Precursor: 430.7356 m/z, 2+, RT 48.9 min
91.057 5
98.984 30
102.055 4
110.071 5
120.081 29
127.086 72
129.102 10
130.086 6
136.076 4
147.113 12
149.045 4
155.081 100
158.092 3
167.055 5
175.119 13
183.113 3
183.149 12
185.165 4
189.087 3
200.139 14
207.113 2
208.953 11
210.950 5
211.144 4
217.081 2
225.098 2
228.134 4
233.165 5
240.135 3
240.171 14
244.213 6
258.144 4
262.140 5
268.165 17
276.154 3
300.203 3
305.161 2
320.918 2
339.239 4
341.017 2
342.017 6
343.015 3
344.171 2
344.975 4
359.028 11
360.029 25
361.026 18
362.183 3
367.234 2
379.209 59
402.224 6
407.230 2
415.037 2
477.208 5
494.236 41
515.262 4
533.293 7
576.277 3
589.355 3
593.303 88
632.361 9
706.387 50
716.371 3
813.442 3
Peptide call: GPIVDGFR
How sure: secure, 99%
Mods: none
Elemental formula: C39H61N11O11
Precursor error: +1.7 ppm
Bond coverage: 6 of 7
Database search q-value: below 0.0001
Residues whose order the peaks leave open: G6-F7
Fragment assignments:
120.08  Imm-F
127.09  a(2)
155.08  b(2)
158.09  y(1)-NH3
175.12  y(1)
183.15  int PI-CO
211.14  int PI
240.17  a(3)
268.17  b(3)
305.16  y(2)-NH3
339.24  a(4)
362.18  y(3)-NH3
367.23  b(4)
379.21  y(3)
402.22  y(7)++
477.21  y(4)-NH3
494.24  y(4)
576.28  y(5)-NH3
593.30  y(5)
706.39  y(6)

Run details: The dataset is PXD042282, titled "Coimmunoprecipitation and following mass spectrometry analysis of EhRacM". The specimen is from Entamoeba histolytica HM-1:IMSS. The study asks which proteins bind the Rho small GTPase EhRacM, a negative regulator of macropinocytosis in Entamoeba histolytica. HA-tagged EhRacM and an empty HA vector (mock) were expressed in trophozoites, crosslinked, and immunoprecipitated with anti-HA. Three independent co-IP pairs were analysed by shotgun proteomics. Sample conditions: strain: HM-1:IMSS; material: trophozoites; genotype: HA-EhRacM overexpression; treatment: DSP crosslinking; medium: BIS medium; extract: anti-HA co-immunoprecipitation eluate. Cleavage enzyme: trypsin. The mass spectrometer used for acquisition was Orbitrap Fusion Lumos.